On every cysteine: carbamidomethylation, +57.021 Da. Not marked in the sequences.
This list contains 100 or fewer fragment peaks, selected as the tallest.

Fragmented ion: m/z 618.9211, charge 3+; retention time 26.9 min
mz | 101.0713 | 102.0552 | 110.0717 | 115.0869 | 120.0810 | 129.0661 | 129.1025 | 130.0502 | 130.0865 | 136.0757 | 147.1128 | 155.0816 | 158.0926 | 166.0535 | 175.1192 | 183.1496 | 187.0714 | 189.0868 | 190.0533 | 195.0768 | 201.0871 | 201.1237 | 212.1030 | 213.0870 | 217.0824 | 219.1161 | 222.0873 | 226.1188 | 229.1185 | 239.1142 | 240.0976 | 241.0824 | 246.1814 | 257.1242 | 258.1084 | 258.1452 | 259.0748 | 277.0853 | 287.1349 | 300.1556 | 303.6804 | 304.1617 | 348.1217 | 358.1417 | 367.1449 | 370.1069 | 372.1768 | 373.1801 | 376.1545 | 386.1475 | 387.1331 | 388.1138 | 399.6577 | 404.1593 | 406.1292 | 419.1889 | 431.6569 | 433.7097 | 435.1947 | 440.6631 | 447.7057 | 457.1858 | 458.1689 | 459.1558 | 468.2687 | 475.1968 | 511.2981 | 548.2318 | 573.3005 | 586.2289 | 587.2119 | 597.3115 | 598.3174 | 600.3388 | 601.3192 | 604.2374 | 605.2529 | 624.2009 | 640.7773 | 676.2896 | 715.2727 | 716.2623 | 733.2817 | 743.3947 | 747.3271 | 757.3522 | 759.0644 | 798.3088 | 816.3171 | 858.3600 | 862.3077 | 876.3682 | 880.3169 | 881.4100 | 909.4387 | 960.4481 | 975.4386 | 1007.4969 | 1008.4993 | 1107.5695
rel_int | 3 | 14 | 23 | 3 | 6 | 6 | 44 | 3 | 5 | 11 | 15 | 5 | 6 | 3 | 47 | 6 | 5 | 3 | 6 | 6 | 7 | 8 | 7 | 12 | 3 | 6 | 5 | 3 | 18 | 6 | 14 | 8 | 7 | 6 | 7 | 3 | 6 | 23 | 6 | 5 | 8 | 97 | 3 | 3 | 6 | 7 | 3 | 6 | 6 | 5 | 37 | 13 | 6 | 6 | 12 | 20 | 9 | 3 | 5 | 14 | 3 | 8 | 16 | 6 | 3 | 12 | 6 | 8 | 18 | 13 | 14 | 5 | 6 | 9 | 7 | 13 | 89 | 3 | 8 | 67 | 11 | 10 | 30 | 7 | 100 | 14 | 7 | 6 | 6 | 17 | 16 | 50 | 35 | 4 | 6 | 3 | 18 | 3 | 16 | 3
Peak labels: 101.0713 is a1 | 102.0552 is immonium E | 129.0661 is internal-AG | 158.0926 is y1-NH3 | 175.1192 is y1 | 187.0714 is internal-GE | 201.0871 is internal-AE | 201.1237 is internal-VE-CO | 229.1185 is internal-VE | 239.1142 is b2-H2O | 240.0976 is b2-NH3 | 257.1242 is b2 | 258.1084 is internal-AGE | 259.0748 is internal-EM[Oxidation]-H2O | 277.0853 is internal-EM[Oxidation] | 287.1349 is y2-NH3 | 300.1556 is internal-VEA | 304.1617 is y2 | 348.1217 is internal-M[Oxidation]AE | 358.1417 is internal-EM[Oxidation]V-H2O | 376.1545 is internal-EM[Oxidation]V | 386.1475 is b3-H2O | 387.1331 is b3-NH3 | 404.1593 is b3 | 406.1292 is internal-EEM[Oxidation] | 419.1889 is y3 | 457.1858 is b4-H2O | 458.1689 is b4-NH3 | 475.1968 is b4 | 548.2318 is y4 | 586.2289 is b5-H2O | 587.2119 is b5-NH3 | 604.2374 is b5 | 605.2529 is y5 | 676.2896 is y6 | 715.2727 is b6-H2O | 716.2623 is b6-NH3 | 733.2817 is b6 | 747.3271 is y7 | 816.3171 is b7-CH4SO | 858.3600 is y8-H2O | 862.3077 is b7-H2O | 876.3682 is y8 | 880.3169 is b7 | 975.4386 is y9
Peptide matches:
* QQM[Oxidation]AEEM[Oxidation]VEAAGEDER, 0.99
Modifications: oxidation on M3 and oxidation on M7; Formula: C71H115N21O33S2; Theoretical neutral mass: 1853.7408 Da; Intensity explained: 69%; Bonds covered: 14 of 15; Neutral mass: 1853.741 Da; Residues the ladder does not order: none

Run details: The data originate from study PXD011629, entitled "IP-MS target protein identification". The sample: material: SDS-PAGE gel band of immunoprecipitate; treatment: immunoprecipitation with monoclonal antibody; extract: antibody pull-down, in-gel digest. The peptides come from proteins digested with trypsin. Fragmentation technique: HCD.